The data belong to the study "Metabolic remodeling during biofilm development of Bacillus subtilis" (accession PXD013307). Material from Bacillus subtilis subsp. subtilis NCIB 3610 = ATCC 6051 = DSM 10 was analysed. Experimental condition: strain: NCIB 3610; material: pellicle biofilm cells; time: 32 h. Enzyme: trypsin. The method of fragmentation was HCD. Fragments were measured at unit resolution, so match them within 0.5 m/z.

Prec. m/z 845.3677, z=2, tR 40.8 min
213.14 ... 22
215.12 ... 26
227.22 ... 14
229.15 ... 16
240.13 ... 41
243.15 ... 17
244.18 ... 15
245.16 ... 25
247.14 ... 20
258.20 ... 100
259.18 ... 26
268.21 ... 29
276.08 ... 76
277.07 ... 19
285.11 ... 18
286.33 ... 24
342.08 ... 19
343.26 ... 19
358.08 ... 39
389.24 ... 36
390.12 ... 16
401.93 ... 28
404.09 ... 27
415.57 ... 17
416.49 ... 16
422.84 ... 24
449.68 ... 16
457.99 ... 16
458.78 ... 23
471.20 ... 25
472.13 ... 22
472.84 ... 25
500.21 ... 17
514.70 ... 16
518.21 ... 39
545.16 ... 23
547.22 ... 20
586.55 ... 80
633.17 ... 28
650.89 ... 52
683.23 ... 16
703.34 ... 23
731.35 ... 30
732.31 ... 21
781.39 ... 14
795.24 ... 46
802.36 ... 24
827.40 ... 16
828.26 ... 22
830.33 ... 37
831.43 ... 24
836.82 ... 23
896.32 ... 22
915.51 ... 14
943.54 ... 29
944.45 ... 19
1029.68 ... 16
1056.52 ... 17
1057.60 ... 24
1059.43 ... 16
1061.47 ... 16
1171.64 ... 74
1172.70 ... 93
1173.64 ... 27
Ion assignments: y2-NH3 (245.16) | a2 (247.14) | b3 (404.09) | b4-NH3 (500.21) | y7 (795.24) | y8 (896.32) | y9 (1059.43)
Assignment: [Gln->pyro-Glu]-QYELNYTPESYGDK
Confidence in the match: 0.90
PTMs: cyclisation to pyroglutamate on the N-terminus | Bonds covered: 4 of 13 | Observed mass: 1688.721 Da | Order taken from the database: Q1-E3, L4-N5, P8-K14